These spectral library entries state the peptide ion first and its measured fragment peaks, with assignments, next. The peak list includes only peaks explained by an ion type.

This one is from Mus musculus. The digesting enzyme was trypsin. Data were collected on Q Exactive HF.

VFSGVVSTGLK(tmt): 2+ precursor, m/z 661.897
• 120.081/39.48 <imm. F>
• 219.149/21.68 <a2>
• 226.118/6.12 <int. SGV-H2O>
• 230.170/100.00 <intact tag>
• 244.129/21.96 <int. SGV>
• 247.144/10.01 <b2>
• 256.165/2.46 <int. GVV>
• 274.118/11.32 <int. FSG-H2O>
• 292.129/6.07 <int. FSG>
• 316.165/2.38 <b3-H2O>
• 343.197/6.19 <int. SGVV>
• 363.202/9.82 <a4>
• 373.187/5.57 <b4-H2O>
• 376.275/72.00 <y1>
• 391.197/7.78 <b4>
• 489.359/17.70 <y2>
• 546.381/24.38 <y3>
• 647.429/15.73 <y4>
• 734.460/27.30 <y5>
• 833.528/16.56 <y6>
• 1076.651/2.63 <y9>
Match confidence: 99%

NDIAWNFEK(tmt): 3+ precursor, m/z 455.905
• 120.081/100.00 <imm. F>
• 159.092/37.67 <imm. W>
• 201.123/5.02 <int. DI-CO>
• 202.082/9.98 <a2>
• 212.067/3.61 <b2-H2O>
• 213.051/2.98 <b2-NH3>
• 229.118/3.15 <int. DI>
• 230.077/34.42 <b2>
• 230.129/9.54 <int. AW-CO>
• 230.170/43.33 <intact tag>
• 244.158/1.42 <y2-H2O(2+)>
• 258.124/10.91 <int. AW>
• 301.130/3.05 <int. WN>
• 315.166/4.95 <a3>
• 325.151/3.74 <b3-H2O>
• 326.134/5.63 <b3-NH3>
• 343.161/35.86 <b3>
• 359.249/2.98 <y1-NH3>
• 372.167/3.75 <int. AWN>
• 376.276/96.88 <y1>
• 397.172/1.42 <b4-NH3>
• 414.198/4.61 <b4>
• 487.308/21.90 <y2-H2O>
• 505.318/45.78 <y2>
• 652.388/10.22 <y3>
• 749.404/4.12 <y4-NH3>
• 766.431/3.22 <y4>
Match confidence: 99%

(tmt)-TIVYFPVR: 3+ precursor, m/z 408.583
• 120.081/100.00 <imm. F>
• 136.076/94.58 <imm. Y>
• 157.109/1.79 <y1-H2O>
• 158.093/6.37 <y1-NH3>
• 169.134/28.27 <int. PV-CO>
• 175.119/57.86 <y1>
• 186.124/8.36 <y3(2+)>
• 197.129/13.85 <int. PV>
• 217.134/4.50 <int. FP-CO>
• 230.170/33.23 <intact tag>
• 245.128/6.30 <int. FP>
• 257.161/6.30 <y2-NH3>
• 274.187/13.55 <y2>
• 303.223/15.10 <a1>
• 331.218/81.64 <b1>
• 353.229/2.05 <y3-H2O>
• 354.213/15.64 <y3-NH3>
• 371.240/60.11 <y3>
• 416.307/31.10 <a2>
• 426.292/11.79 <b2-H2O>
• 444.302/87.89 <b2>
• 501.282/5.16 <y4-NH3>
• 515.375/10.27 <a3>
• 518.308/21.06 <y4>
• 543.370/57.76 <b3>
• 678.440/5.24 <a4>
• 681.371/14.11 <y5>
• 706.433/7.03 <b4>
Match confidence: 99%

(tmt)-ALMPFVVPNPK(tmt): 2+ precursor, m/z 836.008
• 120.081/8.37 <imm. F>
• 230.170/100.00 <intact tag>
• 273.212/17.85 <a1>
• 301.207/50.34 <b1>
• 344.197/9.71 <int. PFV>
• 376.170/1.37 <int. MPF>
• 376.276/31.23 <y1>
• 386.296/15.44 <a2>
• 414.291/45.95 <b2>
• 473.328/38.13 <y2>
• 517.338/4.27 <a3>
• 545.332/23.52 <b3>
• 587.372/1.59 <y3>
• 684.424/23.25 <y4>
• 761.457/4.06 <a5>
• 783.491/4.52 <y5>
• 789.454/9.09 <b5>
• 860.527/2.23 <a6>
• 888.520/8.16 <b6>
Match confidence: 99%

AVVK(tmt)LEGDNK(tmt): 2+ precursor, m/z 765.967
• 143.118/8.90 <a2>
• 171.113/7.17 <b2>
• 230.170/100.00 <intact tag>
• 376.276/14.36 <y1>
• 457.335/1.99 <int. VK(tmt)>
• 471.350/3.24 <int. K(tmt)L>
• 473.292/5.75 <y2-NH3>
• 490.319/41.82 <y2>
• 599.444/9.48 <a4>
• 605.347/2.31 <y3>
• 627.439/23.77 <b4>
• 631.379/11.26 <y7(2+)>
• 662.366/20.61 <y4>
• 680.914/8.55 <y8(2+)>
• 712.528/2.69 <a5>
• 740.524/12.77 <b5>
• 773.400/2.35 <y5-H2O>
• 791.411/8.29 <y5>
• 869.565/8.03 <b6>
• 904.493/10.30 <y6>
• 1041.614/12.46 <b8>
• 1155.659/1.83 <b9>
Match confidence: 99%